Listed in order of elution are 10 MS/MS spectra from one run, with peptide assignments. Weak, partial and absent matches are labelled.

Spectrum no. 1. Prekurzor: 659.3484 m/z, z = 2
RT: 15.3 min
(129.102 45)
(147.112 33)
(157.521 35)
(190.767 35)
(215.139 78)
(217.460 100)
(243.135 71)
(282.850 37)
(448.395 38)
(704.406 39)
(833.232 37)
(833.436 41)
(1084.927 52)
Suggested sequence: LEEIESNKEVK
Estimated probability: 0.90
Mods: none; Formula: C56H96N14O22; Theoretical neutral mass: 1316.6824 Da; Bonds covered: 4 of 10; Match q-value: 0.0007; Precursor neutral mass: 1316.682 Da; Peptide ends: one end was not made by the enzyme
Peak labels: 147.112: y1+ | 704.406: y6+ | 833.436: y7+ | 243.135: b2+ | 129.102: y1-H2O+ | 215.139: a2+

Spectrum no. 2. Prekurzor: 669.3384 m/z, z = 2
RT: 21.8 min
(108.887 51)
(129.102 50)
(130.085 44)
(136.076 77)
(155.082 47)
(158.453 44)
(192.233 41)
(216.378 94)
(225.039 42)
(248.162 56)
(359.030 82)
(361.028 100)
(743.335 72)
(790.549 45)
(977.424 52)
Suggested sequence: GRAEAEEYALTK
Estimated probability: 0.90
Mods: none; Formula: C57H92N16O21; Theoretical neutral mass: 1336.6623 Da; Bonds covered: 3 of 11; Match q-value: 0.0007; Precursor neutral mass: 1336.662 Da; Peptide ends: one end was not made by the enzyme
Peak labels: 248.162: y2+ | 743.335: b7+ | 977.424: b9+ | 129.102: y1-H2O+ | 130.085: y1-NH3+ | 136.076: immonium Y

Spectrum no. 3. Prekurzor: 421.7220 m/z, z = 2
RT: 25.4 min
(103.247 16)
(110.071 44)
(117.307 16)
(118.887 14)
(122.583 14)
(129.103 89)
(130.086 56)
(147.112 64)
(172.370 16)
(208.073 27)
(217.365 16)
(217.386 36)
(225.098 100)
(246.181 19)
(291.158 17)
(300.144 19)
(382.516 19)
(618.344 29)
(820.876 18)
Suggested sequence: SHKDEVK
Estimated probability: 0.95
Mods: none; Formula: C35H59N11O13; Theoretical neutral mass: 841.4294 Da; Bonds covered: 3 of 6; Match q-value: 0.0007; Precursor neutral mass: 841.429 Da; Peptide ends: one end was not made by the enzyme
Peak labels: 147.112: y1+ | 246.181: y2+ | 618.344: y5+ | 225.098: b2+ | 129.103: y1-H2O+ | 130.086: y1-NH3+ | 110.071: immonium H

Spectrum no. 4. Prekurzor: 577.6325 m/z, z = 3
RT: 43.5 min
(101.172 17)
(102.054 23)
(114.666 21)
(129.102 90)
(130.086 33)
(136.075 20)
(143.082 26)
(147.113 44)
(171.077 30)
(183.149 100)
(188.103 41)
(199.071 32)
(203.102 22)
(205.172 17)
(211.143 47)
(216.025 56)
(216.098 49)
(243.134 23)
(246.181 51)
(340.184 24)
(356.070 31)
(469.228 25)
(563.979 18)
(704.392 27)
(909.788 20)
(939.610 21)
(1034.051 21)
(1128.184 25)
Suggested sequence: NTTPLEEIESNKEVK
Estimated probability: 0.90
Mods: none; Formula: C73H123N19O29; Theoretical neutral mass: 1729.8734 Da; Bonds covered: 4 of 14; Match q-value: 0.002; Precursor neutral mass: 1729.876 Da; Peptide ends: one end was not made by the enzyme
Peak labels: 147.113: y1+ | 246.181: y2+ | 704.392: y6+ | 216.098: b2+ | 129.102: y1-H2O+ | 130.086: y1-NH3+ | 199.071: b2-NH3+ | 188.103: a2+ | 340.184: internal PLE | 469.228: internal PLEE | 102.054: immonium E

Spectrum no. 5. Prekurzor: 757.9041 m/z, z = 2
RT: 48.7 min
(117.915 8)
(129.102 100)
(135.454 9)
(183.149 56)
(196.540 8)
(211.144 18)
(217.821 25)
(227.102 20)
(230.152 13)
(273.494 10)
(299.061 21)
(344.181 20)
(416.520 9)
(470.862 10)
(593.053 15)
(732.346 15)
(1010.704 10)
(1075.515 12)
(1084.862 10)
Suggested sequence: TKPIYGVQFHPEV
Estimated probability: 0.75
Next best: anything else (confidence 0.25)
Precursor neutral mass: 1513.794 Da
Peak labels: 344.181: y3+ | 1075.515: y9+ | 230.152: b2+

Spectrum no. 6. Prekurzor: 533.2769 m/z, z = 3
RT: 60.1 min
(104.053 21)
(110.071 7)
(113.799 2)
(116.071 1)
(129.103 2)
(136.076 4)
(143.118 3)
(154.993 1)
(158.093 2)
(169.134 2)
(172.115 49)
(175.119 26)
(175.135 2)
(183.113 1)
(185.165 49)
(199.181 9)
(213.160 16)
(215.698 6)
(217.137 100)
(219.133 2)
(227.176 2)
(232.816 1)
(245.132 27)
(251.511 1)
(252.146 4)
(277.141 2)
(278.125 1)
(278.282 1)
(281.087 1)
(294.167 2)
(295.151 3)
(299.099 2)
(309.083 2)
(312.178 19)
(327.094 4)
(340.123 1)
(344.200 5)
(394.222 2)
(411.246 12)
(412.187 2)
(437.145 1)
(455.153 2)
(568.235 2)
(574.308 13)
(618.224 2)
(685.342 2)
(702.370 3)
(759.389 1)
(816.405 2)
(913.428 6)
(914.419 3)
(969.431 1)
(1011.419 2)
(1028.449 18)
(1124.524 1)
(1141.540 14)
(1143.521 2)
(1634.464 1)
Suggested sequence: MIVILDN[Ammonia-loss]GGQYVHR
Estimated probability: 0.75
Next best: anything else (confidence 0.25)
Precursor neutral mass: 1596.809 Da
Peak labels: 175.119: y1+ | 312.178: y2+ | 411.246: y3+ | 574.308: y4+ | 702.370: y5+ | 759.389: y6+ | 816.405: y7+ | 913.428: y8+ | 1028.449: y9+ | 1141.540: y10+ | 245.132: b2+ | 344.200: b3+ | 158.093: y1-NH3+ | 294.167: y2-H2O+ | 295.151: y2-NH3+ | 394.222: y3-NH3+ | 685.342: y5-NH3+ | 1011.419: y9-NH3+ | 1124.524: y10-NH3+ | 217.137: a2+ | 185.165: internal IV-CO | 199.181: internal IL-CO | 213.160: internal IV | 227.176: internal IL | 327.094: internal DN[Ammonia-loss]GG | 340.123: internal N[Ammonia-loss]GGQ | 104.053: immonium M | 110.071: immonium H | 136.076: immonium Y

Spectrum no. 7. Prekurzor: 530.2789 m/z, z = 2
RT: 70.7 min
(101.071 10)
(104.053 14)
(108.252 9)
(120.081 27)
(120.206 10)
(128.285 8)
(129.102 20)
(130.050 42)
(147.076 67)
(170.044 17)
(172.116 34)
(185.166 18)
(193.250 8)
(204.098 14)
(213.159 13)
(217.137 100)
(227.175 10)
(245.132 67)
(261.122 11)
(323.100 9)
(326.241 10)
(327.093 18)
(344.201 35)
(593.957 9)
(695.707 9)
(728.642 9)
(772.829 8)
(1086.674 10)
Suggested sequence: MIVILDNGGQ
Estimated probability: 0.99
Mods: none; Formula: C45H78N12O15S; Theoretical neutral mass: 1058.5430 Da; Bonds covered: 5 of 9; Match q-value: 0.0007; Precursor neutral mass: 1058.543 Da; Peptide ends: one end was not made by the enzyme
Peak labels: 147.076: y1+ | 204.098: y2+ | 261.122: y3+ | 245.132: b2+ | 344.201: b3+ | 130.050: y1-NH3+ | 217.137: a2+ | 185.166: internal IV-CO | 213.159: internal IV | 227.175: internal IL | 326.241: internal IVI | 101.071: immonium Q | 104.053: immonium M

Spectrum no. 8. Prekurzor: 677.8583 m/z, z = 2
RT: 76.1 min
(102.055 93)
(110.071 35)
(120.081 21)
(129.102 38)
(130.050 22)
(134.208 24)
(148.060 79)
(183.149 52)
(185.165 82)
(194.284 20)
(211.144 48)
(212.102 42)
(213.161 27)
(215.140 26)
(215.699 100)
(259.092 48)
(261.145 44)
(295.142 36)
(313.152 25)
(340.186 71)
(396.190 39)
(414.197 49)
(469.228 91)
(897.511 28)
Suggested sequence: IVPNTTPLEEIE
Estimated probability: 0.80
Next best: anything else (confidence 0.20)
Precursor neutral mass: 1353.702 Da
Peak labels: 148.060: y1+ | 261.145: y2+ | 213.161: b2+ | 130.050: y1-H2O+ | 185.165: a2+ | 295.142: internal PNT-H2O | 313.152: internal PNT | 340.186: internal PLE | 414.197: internal PNTT | 469.228: internal PLEE | 102.055: immonium E

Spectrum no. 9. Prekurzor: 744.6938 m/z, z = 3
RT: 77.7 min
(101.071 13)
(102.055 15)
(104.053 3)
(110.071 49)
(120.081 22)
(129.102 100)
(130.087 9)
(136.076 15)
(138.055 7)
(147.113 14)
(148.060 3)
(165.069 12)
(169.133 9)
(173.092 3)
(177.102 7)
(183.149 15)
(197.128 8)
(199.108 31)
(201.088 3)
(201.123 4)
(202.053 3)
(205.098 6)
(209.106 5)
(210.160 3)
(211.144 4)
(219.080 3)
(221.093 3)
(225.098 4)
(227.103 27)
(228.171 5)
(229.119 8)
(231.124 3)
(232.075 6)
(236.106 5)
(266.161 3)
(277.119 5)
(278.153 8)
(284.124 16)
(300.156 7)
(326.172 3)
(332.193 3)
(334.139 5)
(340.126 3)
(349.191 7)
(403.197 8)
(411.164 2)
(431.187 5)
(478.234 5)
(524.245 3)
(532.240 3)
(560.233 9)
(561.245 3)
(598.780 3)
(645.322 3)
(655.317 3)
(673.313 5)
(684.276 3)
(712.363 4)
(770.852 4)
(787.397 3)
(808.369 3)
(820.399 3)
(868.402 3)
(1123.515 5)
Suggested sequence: unassigned
Precursor neutral mass: 2231.060 Da

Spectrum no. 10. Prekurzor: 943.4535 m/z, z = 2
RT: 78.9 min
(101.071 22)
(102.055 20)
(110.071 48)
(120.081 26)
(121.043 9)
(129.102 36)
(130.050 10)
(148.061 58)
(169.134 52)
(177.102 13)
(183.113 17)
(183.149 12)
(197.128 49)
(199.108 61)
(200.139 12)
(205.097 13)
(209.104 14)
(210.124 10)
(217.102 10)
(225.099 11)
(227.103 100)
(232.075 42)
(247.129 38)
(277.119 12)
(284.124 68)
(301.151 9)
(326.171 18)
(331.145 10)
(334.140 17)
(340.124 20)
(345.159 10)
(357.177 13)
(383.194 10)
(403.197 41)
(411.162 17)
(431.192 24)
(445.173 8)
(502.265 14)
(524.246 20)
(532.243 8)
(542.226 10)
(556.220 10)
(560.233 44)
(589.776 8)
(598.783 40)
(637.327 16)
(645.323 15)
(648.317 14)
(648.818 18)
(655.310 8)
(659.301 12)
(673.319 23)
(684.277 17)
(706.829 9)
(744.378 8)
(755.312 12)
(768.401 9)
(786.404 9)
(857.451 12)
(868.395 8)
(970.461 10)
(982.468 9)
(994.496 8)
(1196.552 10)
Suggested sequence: VPEGFEILAHSDICQVE
Estimated probability: 0.85
Next best: anything else (confidence 0.15)
Mods: none; Formula: C83H128N20O28S; Theoretical neutral mass: 1884.8928 Da; Bonds covered: 7 of 16; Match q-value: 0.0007; Precursor neutral mass: 1884.892 Da; Peptide ends: one end was not made by the enzyme
Peak labels: 148.061: y1+ | 247.129: y2+ | 197.128: b2+ | 326.171: b3+ | 383.194: b4+ | 659.301: b6+ | 648.317: b12++ | 130.050: y1-H2O+ | 357.177: y3-H2O+ | 169.134: a2+ | 284.124: internal PEG | 331.145: internal CQV | 334.140: internal EGF | 340.124: internal HSD | 345.159: internal ICQ | 411.162: internal AHSD | 431.192: internal PEGF | 560.233: internal PEGFE | 673.319: internal PEGFEI | 101.071: immonium Q | 102.055: immonium E | 110.071: immonium H | 120.081: immonium F | 648.818: b12++ isotope

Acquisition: Sample from Methanocaldococcus jannaschii. The study asks which residues near Asn109 catalyse its conversion to a stable succinimide in Methanocaldococcus jannaschii glutamine amidotransferase (MjGATase). Wild-type and single and double point-mutant proteins were purified, digested in-gel with trypsin and analysed by LC-MS/MS. The goal was to measure the proportions of intact Asn109, succinimide and Asp/isoAsp forms. Conditions of this sample: material: purified recombinant glutamine amidotransferase, in-gel tryptic peptides; genotype: D110N substitution. Protease used: trypsin. Source instrument: Q Exactive HF.